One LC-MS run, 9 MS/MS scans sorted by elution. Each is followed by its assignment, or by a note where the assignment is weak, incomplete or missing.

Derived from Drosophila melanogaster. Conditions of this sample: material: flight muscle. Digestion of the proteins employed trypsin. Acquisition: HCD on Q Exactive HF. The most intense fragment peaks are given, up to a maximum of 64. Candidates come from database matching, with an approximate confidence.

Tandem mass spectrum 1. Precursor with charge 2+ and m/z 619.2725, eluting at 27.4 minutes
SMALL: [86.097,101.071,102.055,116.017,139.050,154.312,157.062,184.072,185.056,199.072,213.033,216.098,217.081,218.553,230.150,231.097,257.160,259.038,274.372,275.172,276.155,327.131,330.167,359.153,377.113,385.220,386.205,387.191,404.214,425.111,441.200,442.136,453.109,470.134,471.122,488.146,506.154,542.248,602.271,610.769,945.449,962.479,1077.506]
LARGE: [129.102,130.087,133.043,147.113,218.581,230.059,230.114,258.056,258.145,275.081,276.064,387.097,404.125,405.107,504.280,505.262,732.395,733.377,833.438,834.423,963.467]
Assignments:
- 147.113: y1 +K
- 275.172: y2 +Q
- 404.214: y3 +Q[Deamidated]
- 505.262: y4 +T
- 733.377: y6 +LD
- 834.423: y7 +T
- 963.467: y8 +E
- 1077.506: y9 +N
- 275.081: b2 +C[Carbamidomethyl]N
- 404.125: b3 +E
- 129.102: y1-H2O
- 130.087: y1-NH3
- 257.160: y2-H2O
- 258.145: y2-NH3
- 386.205: y3-H2O
- 387.191: y3-NH3
- 945.449: y8-H2O
- 258.056: b2-NH3
- 387.097: b3-NH3
- 488.146: b4-NH3
- 133.043: a1
- 199.072: DT-H2O internal
- 217.081: DT internal
- 231.097: ET internal
- 330.167: TLD internal
- 86.097: imm L/I
- 101.071: imm Q
- 102.055: imm E
Peptide call: C[Carbamidomethyl]NETLDTQ[Deamidated]QK
Match confidence: medium
Alternatives: C[Carbamidomethyl]N[Deamidated]ETLDTQQK, very low; C[Carbamidomethyl]NETLDTQQ[Deamidated]K, very low

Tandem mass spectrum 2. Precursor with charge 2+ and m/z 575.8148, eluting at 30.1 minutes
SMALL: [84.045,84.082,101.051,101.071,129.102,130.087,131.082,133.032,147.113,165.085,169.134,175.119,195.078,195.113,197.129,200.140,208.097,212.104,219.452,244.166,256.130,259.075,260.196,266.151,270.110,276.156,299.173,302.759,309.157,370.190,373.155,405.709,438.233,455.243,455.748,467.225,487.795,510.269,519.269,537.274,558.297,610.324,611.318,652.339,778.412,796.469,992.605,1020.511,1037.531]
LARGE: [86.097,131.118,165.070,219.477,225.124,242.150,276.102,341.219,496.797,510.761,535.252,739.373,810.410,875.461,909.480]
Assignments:
- 175.119: y1 +R
- 467.225: y3 +YE
- 652.339: y4 +K[Carbamidomethyl]
- 739.373: y5 +S
- 370.190: y5++
- 810.410: y6 +A
- 405.709: y6++
- 909.480: y7 +V
- 455.243: y7++
- 1037.531: y8 +Q
- 519.269: y8++
- 242.150: b2 +IQ
- 341.219: b3 +V
- 1020.511: y8-NH3
- 510.269: y8-H2O++
- 510.761: y8-NH3++
- 225.124: b2-NH3
- 299.173: QVA internal
- 84.045: imm E-H2O
- 86.097: imm L/I
- 101.071: imm Q
Peptide call: IQVASK[Carbamidomethyl]YER
Match confidence: medium
Alternatives: nothing close

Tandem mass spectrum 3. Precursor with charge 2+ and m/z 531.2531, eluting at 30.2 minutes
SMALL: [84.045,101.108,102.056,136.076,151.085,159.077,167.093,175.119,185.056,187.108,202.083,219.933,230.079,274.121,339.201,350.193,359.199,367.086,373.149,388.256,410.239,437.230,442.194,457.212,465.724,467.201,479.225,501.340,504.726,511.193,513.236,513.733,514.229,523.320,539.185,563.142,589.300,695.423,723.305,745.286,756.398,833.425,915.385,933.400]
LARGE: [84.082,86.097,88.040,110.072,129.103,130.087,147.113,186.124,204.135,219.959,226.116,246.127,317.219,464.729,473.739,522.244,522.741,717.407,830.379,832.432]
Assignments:
- 147.113: y1 +K
- 204.135: y2 +G
- 317.219: y3 +L
- 388.256: y4 +A
- 501.340: y5 +L
- 695.423: y7 +GH
- 832.432: y8 +D[Cation:Na]
- 473.739: y9++ +N
- 230.079: b2 +DN
- 367.086: b3 +D[Cation:Na]
- 745.286: b7
- 373.149: b7++
- 915.385: b9 +LG
- 129.103: y1-H2O
- 130.087: y1-NH3
- 186.124: y2-H2O
- 187.108: y2-NH3
- 464.729: y9-H2O++
- 88.040: a1
- 202.083: a2
- 522.244: prec-H2O++
- 522.741: prec-NH3++
- 84.082: imm K-NH3
- 86.097: imm L/I
- 101.108: imm K
- 110.072: imm H
Peptide call: DNDGHLALGK plus a sodium ion in place of a proton (+21.982 Da), site not determined
Match confidence: fairly high
Alternatives: nothing close

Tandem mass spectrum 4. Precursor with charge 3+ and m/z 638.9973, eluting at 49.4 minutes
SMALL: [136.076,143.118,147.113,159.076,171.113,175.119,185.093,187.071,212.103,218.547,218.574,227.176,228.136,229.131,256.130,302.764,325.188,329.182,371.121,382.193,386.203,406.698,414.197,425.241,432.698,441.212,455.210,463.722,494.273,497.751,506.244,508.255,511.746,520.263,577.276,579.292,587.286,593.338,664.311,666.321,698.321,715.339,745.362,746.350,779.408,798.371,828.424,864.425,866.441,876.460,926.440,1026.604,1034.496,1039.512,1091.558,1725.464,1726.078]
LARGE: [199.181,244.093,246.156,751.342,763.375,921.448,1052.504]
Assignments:
- 175.119: y1 +R
- 246.156: y2 +A
- 508.255: y4 +FD
- 579.292: y5 +A
- 666.321: y6 +S
- 763.375: y7 +P
- 382.193: y7++
- 876.460: y8 +I
- 715.339: b7
- 406.698: b8++ +P
- 926.440: b9 +N
- 463.722: b9++
- 1039.512: b10 +L
- 520.263: b10++
- 229.131: y2-NH3
- 745.362: y7-H2O
- 746.350: y7-NH3
- 698.321: b7-NH3
- 455.210: b9-NH3++
- 511.746: b10-NH3++
- 256.130: PSA internal
- 325.188: PNL internal
Peptide call: GAGTK[Carbamidomethyl]ENPNLIPSAFDAR
Match confidence: low
Alternatives: [Carbamidomethyl]-GAGTKENPNLIPSAFDAR, very low; GAGTKE[Carbamidomethyl]NPNLIPSAFDAR, very low

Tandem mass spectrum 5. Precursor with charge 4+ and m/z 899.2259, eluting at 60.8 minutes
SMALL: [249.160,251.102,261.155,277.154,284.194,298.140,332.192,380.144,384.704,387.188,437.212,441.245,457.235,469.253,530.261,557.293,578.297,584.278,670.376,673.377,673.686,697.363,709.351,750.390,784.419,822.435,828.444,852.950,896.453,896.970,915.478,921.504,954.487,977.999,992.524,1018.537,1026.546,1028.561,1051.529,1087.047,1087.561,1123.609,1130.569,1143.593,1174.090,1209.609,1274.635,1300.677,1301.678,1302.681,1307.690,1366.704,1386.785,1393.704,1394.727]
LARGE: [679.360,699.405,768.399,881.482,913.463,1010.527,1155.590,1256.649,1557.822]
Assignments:
- 768.399: y6
- 384.704: y6++
- 881.482: y7 +L
- 441.245: y7++
- 1010.527: y8 +E
- 1123.609: y9 +L
- 915.478: b17++
- 750.390: y6-H2O
- 992.524: y8-H2O
Peptide call: VYN[Deamidated]RGGYILHIGVVEGTLKVGDELELHIDVER
Match confidence: low
Alternatives: nothing close

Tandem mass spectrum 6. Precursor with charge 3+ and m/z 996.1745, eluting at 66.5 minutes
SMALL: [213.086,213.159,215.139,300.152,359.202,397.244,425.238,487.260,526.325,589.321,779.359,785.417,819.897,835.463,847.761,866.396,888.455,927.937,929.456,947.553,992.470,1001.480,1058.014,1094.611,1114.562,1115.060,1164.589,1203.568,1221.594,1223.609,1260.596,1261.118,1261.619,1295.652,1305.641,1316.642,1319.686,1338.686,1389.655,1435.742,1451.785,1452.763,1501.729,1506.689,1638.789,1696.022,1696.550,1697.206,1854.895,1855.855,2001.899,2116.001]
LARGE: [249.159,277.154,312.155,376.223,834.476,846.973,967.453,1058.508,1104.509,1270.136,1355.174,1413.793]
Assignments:
- 359.202: y3 +PSR
- 487.260: y4 +Q
- 779.359: y6 +YE
- 866.396: y7 +S
- 967.453: y8 +T
- 1104.509: y9 +H
- 1203.568: y10 +V
- 1316.642: y11 +L
- 1501.729: y13 +NA
- 1638.789: y14 +H
- 819.897: y14++
- 1854.895: y16 +SE
- 927.937: y16++
- 1001.480: y17++ +F
- 1058.014: y18++ +L
- 1114.562: y19++ +I
- 1221.594: y21++ +DV
- 1270.136: y22++ +P
- 1305.641: y23++ +A
- 1355.174: y24++ +V
- 277.154: b2 +YI
- 376.223: b3 +V
- 992.470: y17-H2O++
- 1261.118: y22-H2O++
- 1261.619: y22-NH3++
- 249.159: a2
- 213.086: PD internal
- 213.159: IV internal
- 312.155: PDV internal
- 425.238: PDVI internal
- 1058.508: y18++ 13C
- 1115.060: y19++ 13C
Peptide call: YIVAPDVILFSEHNALVHTSYEQPSR with an M+1 precursor
Match confidence: high
Alternatives: nothing close

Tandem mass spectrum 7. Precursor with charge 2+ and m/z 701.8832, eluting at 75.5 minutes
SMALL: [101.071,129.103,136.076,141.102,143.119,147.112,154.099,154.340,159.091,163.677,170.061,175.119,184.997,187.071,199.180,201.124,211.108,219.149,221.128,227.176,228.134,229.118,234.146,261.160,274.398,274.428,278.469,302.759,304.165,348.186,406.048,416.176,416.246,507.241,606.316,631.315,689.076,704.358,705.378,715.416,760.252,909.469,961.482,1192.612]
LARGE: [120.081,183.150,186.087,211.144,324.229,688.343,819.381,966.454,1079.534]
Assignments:
- 147.112: y1 +K
- 261.160: y3 +GG
- 348.186: y4 +S
- 631.315: y6 +PW
- 688.343: y7 +G
- 819.381: y8 +M
- 966.454: y9 +F
- 1079.534: y10 +L
- 1192.612: y11 +I
- 211.144: b2 +PL
- 324.229: b3 +I
- 715.416: b6 +LFM
- 129.103: y1-H2O
- 183.150: a2
- 199.180: LI-CO internal
- 227.176: LI internal
- 120.081: imm F
- 159.091: imm W
Peptide call: PLILFMGPWSGGK
Match confidence: high
Alternatives: nothing close

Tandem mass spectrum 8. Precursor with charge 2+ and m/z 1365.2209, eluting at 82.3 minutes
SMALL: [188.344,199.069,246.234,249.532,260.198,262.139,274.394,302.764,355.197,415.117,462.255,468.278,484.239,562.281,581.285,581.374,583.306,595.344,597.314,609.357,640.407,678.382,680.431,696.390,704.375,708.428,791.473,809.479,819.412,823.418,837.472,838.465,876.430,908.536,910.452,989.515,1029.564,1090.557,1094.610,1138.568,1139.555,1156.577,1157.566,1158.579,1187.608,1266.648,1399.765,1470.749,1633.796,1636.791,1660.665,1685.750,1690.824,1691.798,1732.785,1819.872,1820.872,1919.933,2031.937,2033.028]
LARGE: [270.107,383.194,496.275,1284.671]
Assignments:
- 262.139: y2 +DK
- 462.255: y4 +SL
- 704.375: y6 +EI
- 819.412: y7 +D
- 876.430: y8 +G
- 989.515: y9 +I
- 1090.557: y10 +T
- 1187.608: y11 +P
- 1284.671: y12 +P
- 1470.749: y13 +W
- 1633.796: y14 +Y
- 1690.824: y15 +G
- 1819.872: y16 +E
- 910.452: y16++
- 355.197: b4
- 583.306: b6 +DI
- 696.390: b7 +I
- 809.479: b8 +L
- 908.536: b9 +V
- 1094.610: b11 +EG
- 1266.648: y12-H2O
- 678.382: b7-H2O
- 791.473: b8-H2O
- 270.107: PGD internal
- 383.194: PGDI internal
- 484.239: PTIGD internal
- 496.275: PGDII internal
- 609.357: PGDIIL internal
- 1820.872: y16 13C
Peptide call: VTPGDIILVEGYWPPTIGDEISLDK with an M+2 precursor
Match confidence: high
Alternatives: nothing close

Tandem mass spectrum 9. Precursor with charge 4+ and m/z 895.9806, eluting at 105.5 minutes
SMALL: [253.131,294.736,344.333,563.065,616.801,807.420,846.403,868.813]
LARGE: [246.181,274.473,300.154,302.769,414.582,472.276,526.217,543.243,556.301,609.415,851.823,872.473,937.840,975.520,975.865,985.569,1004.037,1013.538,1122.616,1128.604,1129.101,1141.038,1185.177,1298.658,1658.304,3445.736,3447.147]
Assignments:
- 246.181: y2 +VK
- 472.276: y4 +PE
- 872.473: y8
- 985.569: y9 +I
- 1122.616: y10 +H
- 1128.604: y20++
- 851.823: y23+++ +AII
- 937.840: y25+++ +EE
- 975.520: y26+++ +L
- 300.154: b3 +IDA
- 543.243: b5 +EN
- 526.217: b5-NH3
- 1129.101: y20++ 13C
Peptide call: IDAENLLEEAIIHISQAIEQNLHIEVTAPEVK with an M+1 precursor
Match confidence: medium
Alternatives: IDAENLLEEAIIHISQAIEQN[Deamidated]LHIEVTAPEVK, very low